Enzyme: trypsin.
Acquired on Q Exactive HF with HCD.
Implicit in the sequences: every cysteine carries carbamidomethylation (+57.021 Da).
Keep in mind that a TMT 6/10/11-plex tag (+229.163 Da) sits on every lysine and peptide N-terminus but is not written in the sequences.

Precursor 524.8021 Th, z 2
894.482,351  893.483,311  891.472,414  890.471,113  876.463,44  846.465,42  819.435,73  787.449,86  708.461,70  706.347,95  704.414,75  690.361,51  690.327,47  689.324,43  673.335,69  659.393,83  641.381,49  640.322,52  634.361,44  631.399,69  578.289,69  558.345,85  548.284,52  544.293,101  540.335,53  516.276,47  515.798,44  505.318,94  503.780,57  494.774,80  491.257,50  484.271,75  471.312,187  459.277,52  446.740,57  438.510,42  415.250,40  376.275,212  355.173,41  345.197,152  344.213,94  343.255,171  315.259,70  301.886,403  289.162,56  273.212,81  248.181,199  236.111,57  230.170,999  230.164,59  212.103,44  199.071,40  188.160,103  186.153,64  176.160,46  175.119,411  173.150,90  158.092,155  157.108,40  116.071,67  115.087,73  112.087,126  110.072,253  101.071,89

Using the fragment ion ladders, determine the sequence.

Converting the precursor at m/z 524.8021 (2+) to neutral mass gives 1047.590 Da.

y series (read from the C-terminus; start 19.018, water plus a proton):
y1 175.119: +156.101 = R
y 491.257: +316.138 = a gap that may be C(+57.02) + R (this step gives no order)
y 578.289: +87.032 = S
y 706.347: +128.058 = Q
End of the y ladder to MH+: 342.25 = L/I with the terminal +229.16

For the b series, read from the N-terminus and start from a proton (1.007):
b1 343.255: +342.248 = L/I with the terminal +229.16
b2 471.312: +128.057 = Q
b3 558.345: +87.033 = S
b4 659.393: +101.048 = T
b5 787.449: +128.056 = Q
Whole peptide (MH+, less water) minus the last b ion: 243.14 = a gap that may be R + S (this step gives no order)

The complement of y 175.119 lies 87.04 from b 787.449: S

Sequence matched: LQSTQSR (theoretical mass 1047.588 Da). These steps cannot tell L from I.

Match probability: 99%
Matched peaks:
| m/z | ion |
|---|---|
| 230.170 | cleaved tag |
| 175.119 | y1+ |
| 471.312 | b2+ |
| 343.255 | b1+ |
| 158.092 | y1-NH3+ |
| 112.087 | imm(R-NH3) |
| 706.347 | y6+ |
| 101.071 | imm(Q) |
| 787.449 | b5+ |
| 558.345 | b3+ |
| 659.393 | b4+ |
| 315.259 | a1+ |
| 631.399 | a4+ |
| 578.289 | y5+ |
| 540.335 | b3-H2O+ |
| 491.257 | y4+ |
| 641.381 | b4-H2O+ |
| 515.798 | prec-H2O++ |
| 689.324 | y6-NH3+ |
| 157.108 | y1-H2O+ |